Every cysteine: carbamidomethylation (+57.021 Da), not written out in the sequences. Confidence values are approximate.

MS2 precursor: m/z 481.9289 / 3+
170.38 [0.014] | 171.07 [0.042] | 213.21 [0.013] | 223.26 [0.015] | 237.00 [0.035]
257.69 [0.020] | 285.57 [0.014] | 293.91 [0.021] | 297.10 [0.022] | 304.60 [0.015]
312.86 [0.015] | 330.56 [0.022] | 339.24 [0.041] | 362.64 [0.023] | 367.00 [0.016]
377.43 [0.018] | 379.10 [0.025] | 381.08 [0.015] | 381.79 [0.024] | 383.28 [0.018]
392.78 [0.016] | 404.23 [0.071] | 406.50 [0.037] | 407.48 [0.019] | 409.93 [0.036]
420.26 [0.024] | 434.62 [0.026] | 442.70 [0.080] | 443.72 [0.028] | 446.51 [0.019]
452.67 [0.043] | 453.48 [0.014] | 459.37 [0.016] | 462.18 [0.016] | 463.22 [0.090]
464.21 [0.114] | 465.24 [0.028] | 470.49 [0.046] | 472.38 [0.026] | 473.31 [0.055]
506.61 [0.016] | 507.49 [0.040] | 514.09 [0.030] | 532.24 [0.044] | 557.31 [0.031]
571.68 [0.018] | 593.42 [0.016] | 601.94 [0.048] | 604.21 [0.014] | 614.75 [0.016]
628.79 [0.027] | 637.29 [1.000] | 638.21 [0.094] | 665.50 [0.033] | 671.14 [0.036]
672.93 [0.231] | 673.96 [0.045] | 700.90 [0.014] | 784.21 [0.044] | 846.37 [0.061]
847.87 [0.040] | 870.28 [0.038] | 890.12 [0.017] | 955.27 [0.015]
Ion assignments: {"y3 +TQR": 404.23, "y4 +Q": 532.24, "y6 2+ +GA": 330.56, "y7 +W": 846.37, "y10 2+ +DKL": 601.94, "y11 2+ +A": 637.29, "y12 2+ +A": 672.93, "b2 +VA": 171.07}
First choice: VAADKLWGAQTQR
Reliability: 0.99
Close rivals: nothing close
Modified residues: none | Theoretical neutral mass: 1442.7630 Da | Protein: Fumarate hydratase class II (fumC, A0A2T5I976) | Protein's organism: Trichococcus patagoniensis | Residues the ladder does not order: D4-L6, G8-A9, T11-R13

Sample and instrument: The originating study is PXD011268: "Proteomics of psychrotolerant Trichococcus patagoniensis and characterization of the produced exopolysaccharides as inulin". Sampled organism(s): Trichococcus patagoniensis. Experimental condition: strain: DSM 18806T; material: cells; treatment: growth at 30 °C; extract: French press lysate, in-gel tryptic digest; fraction: gel slice b. Digestion: trypsin. Instrument: LTQ Orbitrap, CID. Expect fragment mass errors of up to 0.5 m/z.